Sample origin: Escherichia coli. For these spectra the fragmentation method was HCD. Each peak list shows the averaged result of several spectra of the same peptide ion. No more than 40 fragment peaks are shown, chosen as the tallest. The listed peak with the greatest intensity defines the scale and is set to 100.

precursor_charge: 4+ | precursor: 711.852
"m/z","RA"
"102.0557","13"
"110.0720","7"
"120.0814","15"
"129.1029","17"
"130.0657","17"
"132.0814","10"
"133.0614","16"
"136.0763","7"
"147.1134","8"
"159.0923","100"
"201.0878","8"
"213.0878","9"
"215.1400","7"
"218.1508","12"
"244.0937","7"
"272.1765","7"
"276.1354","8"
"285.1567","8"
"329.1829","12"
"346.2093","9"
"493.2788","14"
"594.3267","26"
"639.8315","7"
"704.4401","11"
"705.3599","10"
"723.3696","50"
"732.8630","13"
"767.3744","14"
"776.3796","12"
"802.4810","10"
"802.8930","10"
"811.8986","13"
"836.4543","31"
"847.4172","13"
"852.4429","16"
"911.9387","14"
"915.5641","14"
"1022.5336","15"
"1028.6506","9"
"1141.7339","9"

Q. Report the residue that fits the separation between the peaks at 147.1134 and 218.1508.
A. The difference is 71.0374, which corresponds to alanine (A), residue mass 71.0371.

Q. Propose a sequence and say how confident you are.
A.
#1 AKELC[Carbamidomethyl]HLPDLTADSAAEWLETFQAK (prob. 0.99)

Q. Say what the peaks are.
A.
W immonium	159.09
y6	723.37
y7	836.45
y5	594.33
y1-18	129.10
b7	852.44
F immonium	120.08
y8	1022.53
b14-18^2	767.37
y4	493.28
b17^2	911.94
b15^2	811.90
b13^2	732.86
b16^2	847.42
E immonium	102.06
b3	329.18
b14^2	776.38
y2	218.15
y6-18	705.36
b15-18^2	802.89
y3	346.21
PD internal	213.09
y1	147.11
FQ internal	276.14
AE internal	201.09
LT internal	215.14
b11^2	639.83
H immonium	110.07